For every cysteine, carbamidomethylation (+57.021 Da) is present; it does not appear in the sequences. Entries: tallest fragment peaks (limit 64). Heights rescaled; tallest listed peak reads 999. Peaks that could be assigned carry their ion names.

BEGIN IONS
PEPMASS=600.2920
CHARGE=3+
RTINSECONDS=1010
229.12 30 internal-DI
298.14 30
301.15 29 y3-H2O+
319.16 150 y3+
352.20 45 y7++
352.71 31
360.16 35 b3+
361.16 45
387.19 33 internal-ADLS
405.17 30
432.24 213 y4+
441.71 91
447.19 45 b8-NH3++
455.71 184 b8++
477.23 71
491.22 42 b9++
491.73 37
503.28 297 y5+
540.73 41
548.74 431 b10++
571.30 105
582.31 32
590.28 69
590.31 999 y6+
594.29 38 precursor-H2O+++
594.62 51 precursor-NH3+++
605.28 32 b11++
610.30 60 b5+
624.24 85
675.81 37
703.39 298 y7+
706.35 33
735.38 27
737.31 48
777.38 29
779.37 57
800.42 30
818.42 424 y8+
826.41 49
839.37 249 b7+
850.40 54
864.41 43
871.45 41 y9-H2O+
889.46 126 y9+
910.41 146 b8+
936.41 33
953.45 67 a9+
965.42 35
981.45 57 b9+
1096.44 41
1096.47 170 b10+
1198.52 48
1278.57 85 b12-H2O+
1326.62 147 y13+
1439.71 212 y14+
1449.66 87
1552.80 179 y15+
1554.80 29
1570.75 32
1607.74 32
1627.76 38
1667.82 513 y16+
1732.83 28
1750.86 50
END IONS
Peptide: MDIIHDNAADLSALN(+0.98)GK
Estimated confidence: 95%
Could also be: -
Matched intensity: 78% | Bonds covered: 13 of 16 | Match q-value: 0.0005 | Source protein: Ketol-acid reductoisomerase (NADP(+)) (ilvC, B2URB8) | Protein's organism: Akkermansia muciniphila | Precursor neutral mass: 1797.854 Da | Order not fixed by the main ion series: D6-N7, N15-K17

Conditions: This sample is of Akkermansia muciniphila ATCC BAA-835 origin. Sample details: strain: ATCC BAA-835; treatment: monoculture; medium: BHI base medium; material: cell pellet; time: 24 h. Cleavage enzyme: trypsin. What were the spectra measured on? timsTOF Pro.